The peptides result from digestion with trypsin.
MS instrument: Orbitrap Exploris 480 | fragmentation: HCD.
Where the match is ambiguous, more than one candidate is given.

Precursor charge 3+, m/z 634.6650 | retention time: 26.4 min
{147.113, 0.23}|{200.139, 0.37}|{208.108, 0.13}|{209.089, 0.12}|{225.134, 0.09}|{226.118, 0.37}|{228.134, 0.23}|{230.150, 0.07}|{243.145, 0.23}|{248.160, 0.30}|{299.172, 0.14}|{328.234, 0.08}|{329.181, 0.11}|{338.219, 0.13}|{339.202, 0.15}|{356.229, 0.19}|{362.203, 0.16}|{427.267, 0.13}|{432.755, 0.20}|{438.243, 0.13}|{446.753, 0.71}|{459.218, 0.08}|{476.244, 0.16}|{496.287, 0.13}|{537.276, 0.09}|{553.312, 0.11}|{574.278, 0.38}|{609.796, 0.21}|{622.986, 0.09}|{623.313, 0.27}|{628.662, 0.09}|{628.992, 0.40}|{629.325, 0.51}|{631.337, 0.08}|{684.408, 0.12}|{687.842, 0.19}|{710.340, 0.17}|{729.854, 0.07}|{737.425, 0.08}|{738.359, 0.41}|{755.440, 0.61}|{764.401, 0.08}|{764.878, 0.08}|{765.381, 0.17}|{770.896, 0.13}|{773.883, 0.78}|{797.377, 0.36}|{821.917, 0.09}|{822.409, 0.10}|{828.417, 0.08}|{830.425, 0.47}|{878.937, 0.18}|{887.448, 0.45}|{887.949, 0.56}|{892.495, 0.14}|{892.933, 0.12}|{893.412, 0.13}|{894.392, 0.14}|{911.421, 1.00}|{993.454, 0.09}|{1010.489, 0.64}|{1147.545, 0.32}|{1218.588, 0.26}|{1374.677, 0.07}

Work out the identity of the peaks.
147.113,y1
248.160,y2
362.203,y3
476.244,y4
623.313,y5
710.340,y6
797.377,y7
911.421,y8
1010.489,y9
1147.545,y10
574.278,y10++
1218.588,y11
609.796,y11++
1374.677,y13
687.842,y13++
738.359,y14++
773.883,y15++
830.425,y16++
887.448,y17++
243.145,b2
356.229,b3
427.267,b4
684.408,b7
755.440,b8
892.495,b9
446.753,b9++
496.287,b10++
553.312,b11++
770.896,b15++
230.150,y2-H2O
459.218,y4-NH3
893.412,y8-H2O
894.392,y8-NH3
993.454,y9-NH3
729.854,y14-NH3++
764.878,y15-H2O++
821.917,y16-NH3++
878.937,y17-NH3++
225.134,b2-H2O
226.118,b2-NH3
338.219,b3-H2O
339.202,b3-NH3
737.425,b8-H2O
438.243,b9-NH3++
631.337,b13-H2O++
328.234,a3
628.662,prec-H2O+++
628.992,prec-NH3+++
200.139,int NI-CO
228.134,int NI
299.172,int NIA
329.181,int ATGV
629.325,prec-NH3+++ iso1
887.949,y17++ iso1

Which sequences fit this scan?
KNIATGVAHVNSSFNNTK, 99%